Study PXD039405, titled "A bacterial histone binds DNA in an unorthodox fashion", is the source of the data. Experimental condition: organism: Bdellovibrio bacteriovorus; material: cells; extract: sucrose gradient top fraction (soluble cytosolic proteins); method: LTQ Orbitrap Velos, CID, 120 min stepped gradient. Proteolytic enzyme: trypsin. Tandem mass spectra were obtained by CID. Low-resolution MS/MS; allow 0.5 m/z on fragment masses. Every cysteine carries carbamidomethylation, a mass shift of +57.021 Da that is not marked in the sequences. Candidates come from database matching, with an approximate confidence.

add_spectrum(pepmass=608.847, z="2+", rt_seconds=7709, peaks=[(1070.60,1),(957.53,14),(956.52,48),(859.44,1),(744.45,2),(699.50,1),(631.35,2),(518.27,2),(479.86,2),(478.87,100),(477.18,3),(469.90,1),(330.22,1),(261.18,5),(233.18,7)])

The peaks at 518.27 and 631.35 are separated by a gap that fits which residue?
The match is leucine or isoleucine (L/I): gap 113.08, residue mass 113.08.

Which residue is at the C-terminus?
Lysine [K].

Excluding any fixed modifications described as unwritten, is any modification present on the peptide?
No, nothing to report.

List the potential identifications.
FLPDLLEELK (confident, 99%)

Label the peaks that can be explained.
mz,ion
233.18,a2
261.18,b2
330.22,a3
478.87,y8++
518.27,y4
631.35,y5
699.50,b6
744.45,y6
859.44,y7
956.52,y8
957.53,b8
1070.60,b9

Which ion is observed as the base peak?
At m/z 478.87 the ion is y8++, which denotes the last 8 residues (PDLLEELK), charge 2+.

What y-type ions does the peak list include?
y4, y5, y6, y7 and y8.

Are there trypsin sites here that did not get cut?
No site was missed.